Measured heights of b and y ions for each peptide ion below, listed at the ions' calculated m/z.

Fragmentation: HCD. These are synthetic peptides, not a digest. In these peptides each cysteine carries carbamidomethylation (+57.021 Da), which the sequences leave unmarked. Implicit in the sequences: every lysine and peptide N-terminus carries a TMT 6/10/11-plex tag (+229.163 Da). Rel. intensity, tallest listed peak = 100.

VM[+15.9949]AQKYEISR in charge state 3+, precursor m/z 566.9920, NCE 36
175.119 : 100 y(1)
262.151 : 12 y(2)
329.239 : 50 b(1)
375.235 : 50 y(3)
476.274 : 9 b(2)
504.278 : 9 y(4)
512.803 : 9 y(6)^2+
516.817 : 22 b(5)^2+
547.311 : 6 b(3)
576.832 : 19 y(7)^2+
598.349 : 9 b(6)^2+
612.351 : 47 y(8)^2+
662.870 : 44 b(7)^2+
667.341 : 12 y(5)
675.370 : 6 b(4)
685.869 : 9 y(9)^2+
719.412 : 16 b(8)^2+
762.928 : 12 b(9)^2+
1024.599 : 6 y(6)
1324.734 : 22 b(7)

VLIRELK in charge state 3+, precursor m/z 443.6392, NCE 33
245.184 : 5 y(2)^2+
329.239 : 44 b(1)
356.258 : 45 b(4)^2+
376.276 : 89 y(1)
387.755 : 9 y(4)^2+
420.779 : 28 b(5)^2+
442.323 : 100 b(2)
477.321 : 8 b(6)^2+
489.360 : 66 y(2)
500.839 : 29 y(6)^2+
555.407 : 30 b(3)
618.402 : 61 y(3)

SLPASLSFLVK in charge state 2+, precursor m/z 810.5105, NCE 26
317.202 : 21 b(1)
376.276 : 42 y(1)
430.286 : 100 b(2)
475.344 : 15 y(2)
588.428 : 9 y(3)
595.871 : 8 y(9)^2+
598.376 : 8 b(4)
652.413 : 7 y(10)^2+
685.408 : 8 b(5)
735.497 : 9 y(4)
798.492 : 18 b(6)
822.529 : 19 y(5)
885.524 : 7 b(7)
935.613 : 8 y(6)
1022.645 : 8 y(7)
1032.593 : 7 b(8)
1145.677 : 12 b(9)
1190.735 : 85 y(9)
1244.745 : 23 b(10)
1303.819 : 8 y(10)

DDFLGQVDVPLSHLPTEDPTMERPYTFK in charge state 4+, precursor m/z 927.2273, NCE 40
345.197 : 8 b(1)
376.276 : 19 y(1)
460.224 : 37 b(2)
520.808 : 7 y(6)^2+
523.344 : 8 y(2)
607.292 : 41 b(3)
624.392 : 7 y(3)
650.850 : 2 y(8)^2+
701.374 : 1 y(9)^2+
720.377 : 52 b(4)
749.900 : 100 y(10)^2+
777.398 : 26 b(5)
807.413 : 4 y(11)^2+
871.935 : 2 y(12)^2+
884.508 : 27 y(5)
905.457 : 43 b(6)
922.458 : 3 y(13)^2+
970.985 : 43 y(14)^2+
1004.525 : 10 b(7)
1027.527 : 7 y(15)^2+
1040.609 : 3 y(6)
1119.552 : 77 b(8)
1139.572 : 2 y(17)^2+
1218.620 : 26 b(9)
1401.740 : 1 y(9)
1428.757 : 2 b(11)
1498.793 : 16 y(10)
1515.789 : 2 b(12)